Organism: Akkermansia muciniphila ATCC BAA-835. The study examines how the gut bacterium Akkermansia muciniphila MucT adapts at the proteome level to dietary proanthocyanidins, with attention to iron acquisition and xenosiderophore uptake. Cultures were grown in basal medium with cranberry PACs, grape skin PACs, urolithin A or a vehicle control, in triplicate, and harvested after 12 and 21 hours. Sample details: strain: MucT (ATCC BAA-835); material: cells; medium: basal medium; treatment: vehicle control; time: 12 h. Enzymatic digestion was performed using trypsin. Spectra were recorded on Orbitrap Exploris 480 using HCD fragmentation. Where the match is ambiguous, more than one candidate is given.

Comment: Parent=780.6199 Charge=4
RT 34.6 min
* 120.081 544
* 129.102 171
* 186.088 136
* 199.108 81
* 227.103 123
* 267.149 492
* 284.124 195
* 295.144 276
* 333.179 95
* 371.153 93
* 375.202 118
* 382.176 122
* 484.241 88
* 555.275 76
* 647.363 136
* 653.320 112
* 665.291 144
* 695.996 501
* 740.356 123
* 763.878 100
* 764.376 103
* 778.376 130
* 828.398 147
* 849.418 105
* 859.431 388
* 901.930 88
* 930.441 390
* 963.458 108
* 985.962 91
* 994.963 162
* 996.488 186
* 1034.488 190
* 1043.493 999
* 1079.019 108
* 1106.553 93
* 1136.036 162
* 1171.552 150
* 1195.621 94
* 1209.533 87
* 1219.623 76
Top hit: FFSPDALANAPEGFECLDAKHPDWKGEK
Est. probability: 0.99
Chemical formula: C142H203N35O43S; Monoisotopic mass: 3118.4495 Da; Precursor mass error: +0.3 ppm; Explained intensity: 88%; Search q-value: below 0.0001; Residues whose order the peaks leave open: P4-A6, C16-D18, A19-K20, P22-K25, G26-K28
Peak assignments: 120.081 = imm F; 129.102 = y1-H2O; 186.088 = AN internal; 199.108 = PE-CO internal; 227.103 = PE internal; 267.149 = a2; 284.124 = PDA internal; 295.144 = b2; 333.179 = y3; 371.153 = SPDA internal; 382.176 = b3; 665.291 = b6; 695.996 = y18 3+; 763.878 = y13 2+; 764.376 = y13 2+ M+1; 778.376 = b7; 828.398 = y14 2+; 849.418 = b8; 859.431 = y7; 901.930 = y15 2+; 930.441 = y16 2+; 963.458 = b9; 985.962 = y17-H2O 2+; 994.963 = y17 2+; 996.488 = y8; 1034.488 = b10; 1043.493 = y18 2+; 1079.019 = y19 2+; 1136.036 = y20 2+; 1171.552 = y21 2+; 1195.621 = y10